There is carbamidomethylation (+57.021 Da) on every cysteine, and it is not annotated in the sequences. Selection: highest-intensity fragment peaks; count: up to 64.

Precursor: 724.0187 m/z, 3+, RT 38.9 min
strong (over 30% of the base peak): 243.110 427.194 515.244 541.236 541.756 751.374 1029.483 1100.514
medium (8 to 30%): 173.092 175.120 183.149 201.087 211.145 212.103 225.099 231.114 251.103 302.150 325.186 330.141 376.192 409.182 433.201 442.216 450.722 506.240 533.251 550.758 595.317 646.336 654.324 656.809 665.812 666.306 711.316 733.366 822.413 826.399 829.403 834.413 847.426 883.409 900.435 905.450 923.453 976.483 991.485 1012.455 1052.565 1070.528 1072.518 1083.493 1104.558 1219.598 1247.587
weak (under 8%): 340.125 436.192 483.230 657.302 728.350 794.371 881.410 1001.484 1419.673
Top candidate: QTNRPMTAEAFTAPINPSHS (prob. 99%)
Modifications: none; Calculated mass: 2169.0273 Da; Precursor error: +3.2 ppm; Backbone bonds with an ion: 13 of 19; Neutral mass: 2169.034 Da; Order not shown by the fragments: Q1-M6, H19-S20
Identified fragments:
m/z 173.092: internal-TA
m/z 183.149: internal-PI-CO
m/z 201.087: internal-AE
m/z 211.145: internal-PI
m/z 212.103: b2-H2O
m/z 225.099: y2-H2O
m/z 243.110: y2
m/z 325.186: internal-PIN
m/z 330.141: y3
m/z 376.192: y7²⁺
m/z 409.182: y4-H2O
m/z 427.194: y4
m/z 436.192: internal-NPSH
m/z 450.722: b8²⁺
m/z 483.230: b4-NH3
m/z 506.240: b9-H2O²⁺
m/z 515.244: b9²⁺
m/z 541.236: y5
m/z 541.756: b10-H2O²⁺
m/z 550.758: b10²⁺
m/z 646.336: internal-PINPSH
m/z 654.324: y6
m/z 665.812: b12-H2O²⁺
m/z 666.306: b12-NH3²⁺
m/z 711.316: b6-NH3
m/z 728.350: b6
m/z 733.366: y7-H2O
m/z 751.374: y7
m/z 822.413: y8
m/z 829.403: b7
m/z 883.409: b8-NH3
m/z 900.435: b8
m/z 905.450: y9-H2O
m/z 923.453: y9
m/z 1001.484: a9
m/z 1012.455: b9-NH3
m/z 1029.483: b9
m/z 1070.528: y10
m/z 1072.518: a10
m/z 1083.493: b10-NH3
m/z 1100.514: b10
m/z 1219.598: a11
m/z 1247.587: b11
m/z 1419.673: b13

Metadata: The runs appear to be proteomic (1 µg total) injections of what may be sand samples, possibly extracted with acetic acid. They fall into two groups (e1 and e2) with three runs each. Digestion protease: trypsin. The method of fragmentation was HCD.